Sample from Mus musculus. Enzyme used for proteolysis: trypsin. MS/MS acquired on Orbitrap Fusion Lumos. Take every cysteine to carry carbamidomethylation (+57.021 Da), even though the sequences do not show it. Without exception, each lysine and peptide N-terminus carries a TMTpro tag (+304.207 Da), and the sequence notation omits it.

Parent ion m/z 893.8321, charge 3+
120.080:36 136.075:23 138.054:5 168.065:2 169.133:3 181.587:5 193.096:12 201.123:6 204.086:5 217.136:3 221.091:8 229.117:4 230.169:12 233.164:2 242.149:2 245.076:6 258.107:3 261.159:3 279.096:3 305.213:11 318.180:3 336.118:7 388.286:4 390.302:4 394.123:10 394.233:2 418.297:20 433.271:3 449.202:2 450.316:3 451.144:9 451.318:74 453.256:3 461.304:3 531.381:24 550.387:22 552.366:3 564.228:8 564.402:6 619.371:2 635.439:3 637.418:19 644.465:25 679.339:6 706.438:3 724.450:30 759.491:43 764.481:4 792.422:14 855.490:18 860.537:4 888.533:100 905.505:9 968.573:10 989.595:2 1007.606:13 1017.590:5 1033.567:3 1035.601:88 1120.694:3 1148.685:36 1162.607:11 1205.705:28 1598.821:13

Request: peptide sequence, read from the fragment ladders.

In neutral form, the 3+ precursor at m/z 893.8321 has a mass of 2678.474 Da.

Start at 19.018 (water plus a proton) and follow the y series from the C-terminus:
y1 451.318: +432.300 = K(+304.21)
y2 550.387: +99.069 = V
y3 637.418: +87.031 = S
y4 724.450: +87.032 = S
y5 855.490: +131.040 = M
y6 968.573: +113.083 = L/I
From: last y ion; to: whole peptide (MH+); difference: 1710.91 = a gap (residues unknown)

Series: b; read from: N-terminus; start: a proton (1.007):
b1 418.297: +417.290 = L/I with the terminal +304.21
b2 531.381: +113.084 = L/I
b3 644.465: +113.084 = L/I
b4 759.491: +115.026 = D
b5 888.533: +129.042 = E
b6 1035.601: +147.068 = F
b7 1148.685: +113.084 = L/I
b8 1205.705: +57.020 = G
b(n) 1598.821: +393.116 = a gap (residues unknown)

Given the precursor mass, the b ion at 1598.821 and the y ion at 968.573 break bonds that are 113.10 apart: L/I

The steps fix LLLDEFLG[393.116 Da]LLMSSVK, where a mass stands for residues that they leave open. L stands for leucine or isoleucine, which have the same mass.

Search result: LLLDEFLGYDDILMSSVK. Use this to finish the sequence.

Gap 393.116 -> YDD (393.117)
Total: 2678.474 Da calculated, 2678.474 Da from the precursor.

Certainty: very high
Identified fragments:
- 120.08: imm. F
- 136.08: imm. Y
- 193.10: int. GY-CO
- 201.12: int. LD-CO
- 221.09: int. GY
- 229.12: int. LD
- 233.16: int. FL-CO
- 245.08: int. DE
- 261.16: int. FL
- 279.10: int. YD
- 305.21: tag ion
- 318.18: int. FLG
- 336.12: int. GYD
- 390.30: a1+
- 394.12: int. YDD
- 418.30: b1+
- 449.20: int. LGYD
- 451.14: int. GYDD
- 451.32: y1+
- 531.38: b2+
- 550.39: y2+
- 637.42: y3+
- 644.47: b3+
- 706.44: y4-H2O+
- 724.45: y4+
- 759.49: b4+
- 855.49: y5+
- 860.54: a5+
- 888.53: b5+
- 968.57: y6+
- 1007.61: a6+
- 1017.59: b6-H2O+
- 1035.60: b6+
- 1120.69: a7+
- 1148.69: b7+
- 1205.71: b8+
- 1598.82: b11+
Probable co-eluting peptide: QMDLLQEFYETTLEALK/3 at m/z 894.15, with y2+ 564.40, y3+ 635.44, b3+ 679.34, y4+ 764.48, b4+ 792.42, b5+ 905.51, b6+ 1033.57, b7+ 1162.61